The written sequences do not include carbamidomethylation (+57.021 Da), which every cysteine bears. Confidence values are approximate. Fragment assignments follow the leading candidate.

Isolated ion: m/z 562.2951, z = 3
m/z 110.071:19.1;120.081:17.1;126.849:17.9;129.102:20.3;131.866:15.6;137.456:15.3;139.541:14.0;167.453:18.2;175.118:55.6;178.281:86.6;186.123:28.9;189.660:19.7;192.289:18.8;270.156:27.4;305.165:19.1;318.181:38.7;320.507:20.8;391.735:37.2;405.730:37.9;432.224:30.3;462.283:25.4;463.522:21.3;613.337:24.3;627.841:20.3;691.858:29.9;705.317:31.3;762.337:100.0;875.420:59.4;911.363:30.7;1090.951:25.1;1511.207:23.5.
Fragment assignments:
- y1, 175.12
- y4, 432.22
- y7, 705.32
- y8, 762.34
- y9, 875.42
- b4^2+, 270.16
- b7^2+, 405.73
- b8^2+, 462.28
Potential peptides:
1. RRPESALLGGSEAGER	90%
Modifications: none
Formula: C68H117N25O25
Error: -1.1 ppm
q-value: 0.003
Termini: one end was not made by the enzyme

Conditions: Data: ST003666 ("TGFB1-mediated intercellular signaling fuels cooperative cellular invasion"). In terms of species, the sample is from Homo sapiens. The sample: material: conditioned medium; strain: leader subpopulation. The peptides come from proteins digested with trypsin. Instrument and fragmentation method: Thermo Orbitrap Fusion Lumos Tribrid, HCD.